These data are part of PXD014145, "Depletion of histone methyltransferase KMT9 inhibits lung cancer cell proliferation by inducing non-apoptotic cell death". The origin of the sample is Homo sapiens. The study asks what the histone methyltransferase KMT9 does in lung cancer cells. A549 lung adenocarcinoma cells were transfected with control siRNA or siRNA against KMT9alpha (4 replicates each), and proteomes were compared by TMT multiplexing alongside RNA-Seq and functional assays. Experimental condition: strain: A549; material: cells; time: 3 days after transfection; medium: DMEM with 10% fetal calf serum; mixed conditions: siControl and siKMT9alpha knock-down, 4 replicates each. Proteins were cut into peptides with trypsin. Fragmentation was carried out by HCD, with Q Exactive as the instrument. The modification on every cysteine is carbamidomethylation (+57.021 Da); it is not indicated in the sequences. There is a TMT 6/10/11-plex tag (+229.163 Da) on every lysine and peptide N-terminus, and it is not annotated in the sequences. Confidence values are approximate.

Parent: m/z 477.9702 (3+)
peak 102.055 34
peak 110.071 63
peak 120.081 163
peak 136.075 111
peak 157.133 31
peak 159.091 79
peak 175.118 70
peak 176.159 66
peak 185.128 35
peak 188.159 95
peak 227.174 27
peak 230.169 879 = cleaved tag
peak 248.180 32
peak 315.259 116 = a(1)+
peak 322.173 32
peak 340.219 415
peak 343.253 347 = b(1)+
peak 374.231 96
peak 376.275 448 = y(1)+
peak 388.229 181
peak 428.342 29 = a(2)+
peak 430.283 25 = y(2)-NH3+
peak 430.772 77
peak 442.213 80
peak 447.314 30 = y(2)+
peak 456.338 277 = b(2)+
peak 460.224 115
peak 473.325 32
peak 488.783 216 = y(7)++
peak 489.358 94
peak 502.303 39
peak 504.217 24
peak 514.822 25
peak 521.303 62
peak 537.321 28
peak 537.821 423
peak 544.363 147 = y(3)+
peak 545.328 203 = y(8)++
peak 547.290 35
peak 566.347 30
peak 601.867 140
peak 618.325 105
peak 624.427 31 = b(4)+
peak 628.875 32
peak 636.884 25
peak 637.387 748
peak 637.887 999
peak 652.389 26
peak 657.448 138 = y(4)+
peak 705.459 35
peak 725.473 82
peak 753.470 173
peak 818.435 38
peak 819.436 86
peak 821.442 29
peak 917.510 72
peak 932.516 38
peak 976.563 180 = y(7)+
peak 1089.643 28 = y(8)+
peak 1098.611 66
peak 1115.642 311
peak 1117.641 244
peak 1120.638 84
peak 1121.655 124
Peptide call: LLPAELPAK, carrying a sodium ion in place of a proton (+21.982 Da) at an undetermined site
Probability: 90%
Source protein: DNA-dependent protein kinase catalytic subunit (PRKDC, P78527)
Location: 2900-2908
Organism: Homo sapiens